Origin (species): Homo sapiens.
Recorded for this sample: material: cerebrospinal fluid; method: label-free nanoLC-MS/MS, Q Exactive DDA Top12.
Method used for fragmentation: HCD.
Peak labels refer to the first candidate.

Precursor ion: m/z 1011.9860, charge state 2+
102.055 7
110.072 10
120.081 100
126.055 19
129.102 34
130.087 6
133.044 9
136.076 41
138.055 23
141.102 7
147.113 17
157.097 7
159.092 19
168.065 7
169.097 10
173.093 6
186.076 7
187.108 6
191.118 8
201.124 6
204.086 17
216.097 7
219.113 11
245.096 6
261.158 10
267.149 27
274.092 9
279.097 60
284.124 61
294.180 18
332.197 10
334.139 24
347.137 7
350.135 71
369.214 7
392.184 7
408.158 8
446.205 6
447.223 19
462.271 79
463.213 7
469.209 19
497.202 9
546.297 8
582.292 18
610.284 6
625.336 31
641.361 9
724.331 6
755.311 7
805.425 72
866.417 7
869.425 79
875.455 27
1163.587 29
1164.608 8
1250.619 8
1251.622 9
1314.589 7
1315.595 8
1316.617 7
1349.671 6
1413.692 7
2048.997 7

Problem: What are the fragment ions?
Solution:
mz,ion
120.081,imm. F
129.102,y1-H2O
130.087,y1-NH3
136.076,imm. Y
141.102,int. PA-CO
147.113,y1
169.097,int. PA
191.118,int. AF-CO
201.124,int. VT
216.097,int. TN
219.113,int. AF
245.096,int. PM[+15.9949]
261.158,int. FL
279.097,b2
294.180,y2
332.197,int. AFL
334.139,int. DAF
347.137,int. TNM
350.135,b3
408.158,int. PM[+15.9949]Y
446.205,int. VTNM
447.223,int. DAFL
462.271,y4
469.209,a4
497.202,b4
582.292,a5
610.284,b5
625.336,y5
805.425,y7-CH4SO
869.425,y7
1250.619,y11-CH4SO
1251.622,b11
1413.692,y12

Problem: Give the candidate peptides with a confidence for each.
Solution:
1. YDAFLVTNMVPM[+15.9949]YPAFK | 98%

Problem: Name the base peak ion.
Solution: Ion imm. F is the peak at m/z 120.081: the immonium ion of phenylalanine.

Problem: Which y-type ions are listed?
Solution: y1, y2, y4, y5, y7 and y12.